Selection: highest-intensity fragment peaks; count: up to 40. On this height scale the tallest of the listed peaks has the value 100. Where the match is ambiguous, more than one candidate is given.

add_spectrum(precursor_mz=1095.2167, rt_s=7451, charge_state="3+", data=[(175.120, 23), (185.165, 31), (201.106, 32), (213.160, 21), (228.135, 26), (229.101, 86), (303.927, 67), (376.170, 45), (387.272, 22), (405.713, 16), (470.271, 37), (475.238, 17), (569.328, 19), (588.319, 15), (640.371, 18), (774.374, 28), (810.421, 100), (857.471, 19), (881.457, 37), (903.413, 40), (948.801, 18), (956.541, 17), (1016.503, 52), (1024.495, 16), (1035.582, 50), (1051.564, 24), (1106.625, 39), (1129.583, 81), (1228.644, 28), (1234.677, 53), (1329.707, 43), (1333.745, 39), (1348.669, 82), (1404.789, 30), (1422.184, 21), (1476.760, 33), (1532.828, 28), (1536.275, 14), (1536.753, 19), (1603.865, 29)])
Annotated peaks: [(175.120, "y(1)"), (185.165, "a(2)"), (213.160, "b(2)"), (376.170, "PMF internal"), (405.713, "y(8)^2"), (588.319, "b(5)"), (810.421, "y(8)"), (881.457, "y(9)"), (1024.495, "y(28)^3"), (1051.564, "y(11)"), (1348.669, "y(25)^2"), (1422.184, "y(26)^2"), (1536.275, "y(28)^2")]
Best candidate: VLPMFPIDDVFLGMC[+57.0215]LQQQGLAPGTHSGVR (prob. 0.60)
Measured neutral mass: 3282.628 Da
Another precursor seems to contribute: TGLTTLAQAVQAGYEVTVLVR [z=2] - y(3) 387.272, b(9) 857.471, b(10) 956.541, y(9) 1035.582, y(10) 1106.625, y(11) 1234.677, y(12) 1333.745, y(13) 1404.789

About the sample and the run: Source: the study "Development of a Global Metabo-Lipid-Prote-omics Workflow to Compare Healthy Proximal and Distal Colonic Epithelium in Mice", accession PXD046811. The sample was sourced from Mus musculus. The sample: genotype: wild type; health: healthy. Peptides were generated by digestion with trypsin. Precursors were fragmented using HCD; instrument: Q Exactive HF-X.